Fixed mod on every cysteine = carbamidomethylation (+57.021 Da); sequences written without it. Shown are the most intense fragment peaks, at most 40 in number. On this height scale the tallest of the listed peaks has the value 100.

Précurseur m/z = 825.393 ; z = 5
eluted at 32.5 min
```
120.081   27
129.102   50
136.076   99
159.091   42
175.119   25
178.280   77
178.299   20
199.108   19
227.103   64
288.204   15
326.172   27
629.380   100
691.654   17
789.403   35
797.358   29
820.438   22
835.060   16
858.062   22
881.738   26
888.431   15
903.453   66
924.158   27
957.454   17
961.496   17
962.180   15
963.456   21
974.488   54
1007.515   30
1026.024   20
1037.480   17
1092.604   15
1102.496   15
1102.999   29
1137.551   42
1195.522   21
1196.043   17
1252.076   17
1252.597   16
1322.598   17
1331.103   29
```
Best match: CSEEGKVSSEEEKTEHLLMWLSAPEVYANCPMLLR
Certainty: 90%
Mods: only the fixed ones
Theoretical neutral mass: 4121.9207 Da
Explained intensity: 64%
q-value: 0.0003
Fragment ions: 136.076 Y immonium, 159.091 W immonium, 175.119 y1, 199.108 int(PE-28), 227.103 int(PE), 288.204 y2, 326.172 int(PEV), 629.380 y5, 691.654 b18(3+), 789.403 y6, 797.358 b20(3+), 835.060 b21(3+), 903.453 y7, 957.454 y8-17, 974.488 y8, 1102.496 b19(2+), 1102.999 b19(2+) M+1, 1137.551 y9, 1195.522 b20(2+), 1252.076 b21(2+), 1322.598 b23-17(2+), 1331.103 b23(2+)

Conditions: Material from Mus musculus was analysed. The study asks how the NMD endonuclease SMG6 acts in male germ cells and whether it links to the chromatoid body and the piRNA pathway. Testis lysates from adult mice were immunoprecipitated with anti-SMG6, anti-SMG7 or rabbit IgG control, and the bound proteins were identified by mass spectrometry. Sample conditions: material: chromatoid body from testis; genotype: control (Smg6 floxed, Ngn3-Cre negative); extract: DDX4 immunoprecipitation (chromatoid body isolation). Digestion of the proteins employed trypsin. Tandem mass spectra were obtained on LTQ Orbitrap Elite by means of HCD fragmentation.